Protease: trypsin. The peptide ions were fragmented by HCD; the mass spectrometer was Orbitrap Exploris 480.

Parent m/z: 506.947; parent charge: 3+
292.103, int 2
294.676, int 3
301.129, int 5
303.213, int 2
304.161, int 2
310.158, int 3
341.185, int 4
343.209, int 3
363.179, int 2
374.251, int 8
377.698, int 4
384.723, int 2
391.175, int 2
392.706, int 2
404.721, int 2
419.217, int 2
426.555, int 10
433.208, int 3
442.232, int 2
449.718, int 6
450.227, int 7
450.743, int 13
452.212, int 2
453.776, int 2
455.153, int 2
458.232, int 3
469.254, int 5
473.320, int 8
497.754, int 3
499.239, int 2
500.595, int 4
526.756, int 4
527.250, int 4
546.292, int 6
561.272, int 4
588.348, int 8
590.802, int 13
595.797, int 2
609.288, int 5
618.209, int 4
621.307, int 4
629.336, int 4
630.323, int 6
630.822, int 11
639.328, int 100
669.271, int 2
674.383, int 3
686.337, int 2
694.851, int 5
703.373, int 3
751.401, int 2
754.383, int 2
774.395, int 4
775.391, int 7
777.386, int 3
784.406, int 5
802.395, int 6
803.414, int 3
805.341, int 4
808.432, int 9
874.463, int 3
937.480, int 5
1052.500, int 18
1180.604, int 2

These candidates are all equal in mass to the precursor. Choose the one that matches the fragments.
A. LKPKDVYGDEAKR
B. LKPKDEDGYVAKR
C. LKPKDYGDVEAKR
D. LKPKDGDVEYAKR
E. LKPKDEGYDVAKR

E (LKPKDEGYDVAKR). Matched fragment ions of the b and y series: 9 for A, 13 for B, 9 for C, 9 for D and 16 for E.

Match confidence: 99%
Assigned peaks: 294.68 (y5++) | 303.21 (y2+) | 341.19 (PKD internal) | 374.25 (y3+) | 384.72 (b7++) | 404.72 (y7++) | 426.56 (y11+++) | 469.25 (y12+++) | 473.32 (y4+) | 526.76 (y9++) | 527.25 (PKDEG internal) | 588.35 (y5+) | 590.80 (y10++) | 630.32 (y11-H2O++) | 630.82 (y11-NH3++) | 639.33 (y11++) | 703.37 (y12++) | 751.40 (y6+) | 808.43 (y7+) | 937.48 (y8+) | 1052.50 (y9+) | 1180.60 (y10+)